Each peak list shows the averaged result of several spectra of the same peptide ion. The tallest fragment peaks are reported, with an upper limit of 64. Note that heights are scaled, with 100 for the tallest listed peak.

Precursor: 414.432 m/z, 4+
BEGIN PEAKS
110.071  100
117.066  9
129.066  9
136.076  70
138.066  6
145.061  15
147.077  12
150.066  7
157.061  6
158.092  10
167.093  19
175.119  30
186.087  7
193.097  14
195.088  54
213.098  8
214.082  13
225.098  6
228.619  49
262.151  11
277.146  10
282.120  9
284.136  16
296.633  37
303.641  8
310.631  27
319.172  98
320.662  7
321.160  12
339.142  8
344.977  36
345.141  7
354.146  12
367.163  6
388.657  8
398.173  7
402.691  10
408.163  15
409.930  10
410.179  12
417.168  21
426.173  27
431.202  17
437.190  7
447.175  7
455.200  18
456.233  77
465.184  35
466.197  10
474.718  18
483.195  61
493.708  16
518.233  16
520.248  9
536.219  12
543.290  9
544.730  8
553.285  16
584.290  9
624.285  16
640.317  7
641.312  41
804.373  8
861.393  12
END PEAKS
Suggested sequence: HGSGSGHSSGYGQHGSR
P(correct): 0.99
Modified residues: none; Calculated mass: 1653.6992 Da; Intensity explained: 77%; Protein match: Hornerin (HRNR, Q86YZ3)
Peaks accounted for:
- 110.07: immonium H
- 117.07: int. GS-CO
- 136.08: immonium Y
- 145.06: int. GS
- 158.09: y1-NH3
- 167.09: a2
- 175.12: y1
- 186.09: int. GQ
- 195.09: b2
- 225.10: int. HS
- 228.62: y4²⁺
- 262.15: y2
- 282.12: b3
- 284.14: y5-NH3²⁺
- 310.63: b7²⁺
- 319.17: y3
- 321.16: y6²⁺
- 339.14: b4
- 345.14: b8-H2O²⁺
- 354.15: b8²⁺
- 388.66: b9-H2O²⁺
- 398.17: a5
- 402.69: y7²⁺
- 408.16: b5-H2O
- 409.93: parent-H2O⁴⁺
- 410.18: parent-NH3⁴⁺
- 417.17: b10-H2O²⁺
- 426.17: b5
- 431.20: y8²⁺
- 455.20: a6
- 456.23: y4
- 474.72: y9²⁺
- 483.20: b6
- 518.23: y10²⁺
- 536.22: b12²⁺
- 584.29: y5
- 624.29: y6-NH3
- 641.31: y6
- 804.37: y7
- 861.39: y8

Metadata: Organism: Homo sapiens. The data were collected using HCD fragmentation.